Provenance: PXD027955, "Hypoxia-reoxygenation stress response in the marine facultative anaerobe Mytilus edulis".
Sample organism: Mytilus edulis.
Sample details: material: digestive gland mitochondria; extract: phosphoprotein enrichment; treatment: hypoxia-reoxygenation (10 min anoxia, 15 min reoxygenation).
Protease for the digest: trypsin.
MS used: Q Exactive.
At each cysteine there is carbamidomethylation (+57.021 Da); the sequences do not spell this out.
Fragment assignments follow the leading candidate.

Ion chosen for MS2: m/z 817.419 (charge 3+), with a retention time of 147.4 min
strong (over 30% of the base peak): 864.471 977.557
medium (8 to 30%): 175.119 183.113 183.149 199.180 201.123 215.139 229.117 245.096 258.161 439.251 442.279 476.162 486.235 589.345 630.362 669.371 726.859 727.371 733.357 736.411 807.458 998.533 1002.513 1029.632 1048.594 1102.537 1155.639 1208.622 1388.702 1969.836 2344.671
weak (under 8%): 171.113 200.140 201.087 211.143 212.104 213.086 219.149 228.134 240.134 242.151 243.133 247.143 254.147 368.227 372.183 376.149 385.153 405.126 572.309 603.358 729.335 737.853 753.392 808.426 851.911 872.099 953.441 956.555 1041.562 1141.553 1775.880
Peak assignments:
171.113 internal GL
175.119 y1
183.149 internal LP-CO
201.087 internal EA
201.123 internal VE-CO
211.143 internal LP
229.117 internal VE
242.151 internal IQ
245.096 internal PM(+15.99)
258.161 a2
368.227 y3-NH3
405.126 internal PM(+15.99)C
442.279 y4
476.162 internal PM(+15.99)CA
486.235 b4
589.345 y5
726.859 y13^2
727.371 b6
736.411 y6
807.458 y7
864.471 y8
977.557 y9
998.533 b9
1048.594 y10
1208.622 y11
First choice: WVEAIQTGLPM(+15.99)CALGAFFGPLR (confidence 99%)
Formula: C113H172N28O29S2
Theoretical neutral mass: 2449.2286 Da
Bond coverage: 12 of 21
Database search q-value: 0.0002
Source protein: Ubiquinone biosynthesis protein COQ4 homolog, mitochondrial (MEDL_19381, A0A8S3R9T7)
Location: 201-222
Species: Mytilus edulis